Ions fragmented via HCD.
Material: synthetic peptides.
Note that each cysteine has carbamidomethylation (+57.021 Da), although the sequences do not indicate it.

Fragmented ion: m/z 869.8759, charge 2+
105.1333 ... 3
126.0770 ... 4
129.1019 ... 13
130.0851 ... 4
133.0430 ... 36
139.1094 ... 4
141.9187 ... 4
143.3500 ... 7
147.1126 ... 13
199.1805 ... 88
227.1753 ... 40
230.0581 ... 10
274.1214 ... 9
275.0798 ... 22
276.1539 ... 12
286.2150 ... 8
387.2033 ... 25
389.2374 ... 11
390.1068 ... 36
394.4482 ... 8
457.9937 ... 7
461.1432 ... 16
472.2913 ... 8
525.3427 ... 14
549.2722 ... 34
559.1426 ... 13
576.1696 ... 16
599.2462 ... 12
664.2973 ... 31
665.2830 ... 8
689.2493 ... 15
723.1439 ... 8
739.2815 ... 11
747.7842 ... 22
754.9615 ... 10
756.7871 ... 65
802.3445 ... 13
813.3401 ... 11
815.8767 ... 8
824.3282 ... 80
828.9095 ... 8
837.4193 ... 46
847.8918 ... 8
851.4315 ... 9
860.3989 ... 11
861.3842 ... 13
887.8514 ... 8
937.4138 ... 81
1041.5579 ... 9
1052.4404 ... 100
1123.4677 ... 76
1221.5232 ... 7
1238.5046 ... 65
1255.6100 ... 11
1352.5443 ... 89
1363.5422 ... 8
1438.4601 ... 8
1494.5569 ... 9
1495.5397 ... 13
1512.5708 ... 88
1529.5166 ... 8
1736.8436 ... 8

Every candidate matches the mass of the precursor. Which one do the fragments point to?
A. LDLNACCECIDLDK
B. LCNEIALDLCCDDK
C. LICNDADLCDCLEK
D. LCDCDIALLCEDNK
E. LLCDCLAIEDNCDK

C, which is LICNDADLCDCLEK.

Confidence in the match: almost certain
Fragment assignments: 147.1126 = y1 | 276.1539 = y2 | 389.2374 = y3 | 549.2722 = y4 | 664.2973 = y5 | 824.3282 = y6 | 937.4138 = y7 | 1052.4404 = y8 | 1123.4677 = y9 | 1238.5046 = y10 | 1352.5443 = y11 | 1512.5708 = y12 | 756.7871 = y12++ | 813.3401 = y13++ | 227.1753 = b2 | 387.2033 = b3 | 802.3445 = b7 | 129.1019 = y1-H2O | 130.0851 = y1-NH3 | 1494.5569 = y12-H2O | 1495.5397 = y12-NH3 | 747.7842 = y12-H2O++ | 599.2462 = b5-NH3 | 199.1805 = a2 | 274.1214 = internal IC | 275.0798 = internal CN | 390.1068 = internal CND | 461.1432 = internal CNDA | 133.0430 = imm C(cam)